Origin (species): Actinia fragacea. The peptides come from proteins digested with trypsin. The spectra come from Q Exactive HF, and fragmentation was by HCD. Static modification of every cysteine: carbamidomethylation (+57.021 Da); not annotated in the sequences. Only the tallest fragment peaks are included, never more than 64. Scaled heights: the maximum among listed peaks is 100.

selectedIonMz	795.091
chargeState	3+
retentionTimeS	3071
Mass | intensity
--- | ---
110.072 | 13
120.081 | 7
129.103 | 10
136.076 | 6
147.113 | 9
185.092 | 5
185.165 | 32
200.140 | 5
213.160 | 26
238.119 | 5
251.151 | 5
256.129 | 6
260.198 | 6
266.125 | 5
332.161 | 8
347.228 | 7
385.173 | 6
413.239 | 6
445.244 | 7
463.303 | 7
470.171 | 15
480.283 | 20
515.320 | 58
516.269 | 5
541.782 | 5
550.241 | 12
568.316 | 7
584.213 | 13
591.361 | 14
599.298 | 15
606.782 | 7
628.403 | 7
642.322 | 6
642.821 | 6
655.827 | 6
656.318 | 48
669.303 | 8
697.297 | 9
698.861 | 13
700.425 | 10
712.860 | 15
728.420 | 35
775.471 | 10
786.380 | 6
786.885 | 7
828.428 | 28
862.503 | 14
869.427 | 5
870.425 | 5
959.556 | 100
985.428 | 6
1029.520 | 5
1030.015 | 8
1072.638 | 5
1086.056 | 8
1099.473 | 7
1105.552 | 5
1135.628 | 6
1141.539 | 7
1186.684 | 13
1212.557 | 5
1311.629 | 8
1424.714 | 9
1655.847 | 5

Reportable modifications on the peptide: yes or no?
Yes, list deamidation on N10.

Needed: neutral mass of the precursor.
Result 2382.251 Da; calc: (m/z − 1.00728) × 3.

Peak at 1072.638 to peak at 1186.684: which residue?
The observed gap, 114.046, agrees with the residue mass of asparagine (N), 114.043.

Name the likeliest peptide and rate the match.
{"VILHQHPPCN[Deamidated]NIPSFLPASLK": "probable, 95%"}

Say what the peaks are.
959.556 [y9]; 515.320 [y5]; 656.318 [b11++]; 728.420 [b6]; 185.165 [a2]; 828.428 [y15++]; 213.160 [b2]; 480.283 [y9++]; 712.860 [b12++]; 599.298 [b10++]; 470.171 [internal PPCN[Deamidated]]; 862.503 [y8]; 591.361 [b5]; 584.213 [internal PPCN[Deamidated]N]; 1186.684 [y11]; 110.072 [imm H]; 775.471 [y7]; 700.425 [a6]; 129.103 [y1-H2O]; 1424.714 [b12]; 697.297 [internal PPCN[Deamidated]NI]; 147.113 [y1]; 1311.629 [b11]; 1086.056 [y19++]; 332.161 [internal PSF]; 1030.015 [y18++ M+1]; 445.244 [internal IPSF]; 347.228 [y3]; 628.403 [y6]; 120.081 [imm F]; 463.303 [b4]; 413.239 [b7++]; 256.129 [internal PAS]; 260.198 [y2]; 1655.847 [y15]; 1029.520 [y18++]; 266.125 [internal HQ]; 185.092 [internal PS]; 238.119 [internal PAS-H2O]; 541.782 [b9++]; 516.269 [internal LHQH]; 1072.638 [y10]; 869.427 [b15-H2O++]; 251.151 [internal LH]

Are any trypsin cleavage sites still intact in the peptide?
None.

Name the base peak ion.
m/z 959.556: y9, the last 9 residues (PSFLPASLK), charge 1+.

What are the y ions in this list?
y1, y2, y3, y5, y6, y7, y8, y9, y10, y11, y15, y18 and y19.

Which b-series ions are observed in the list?
b2, b4, b5, b6, b7, b9, b10, b11 and b12.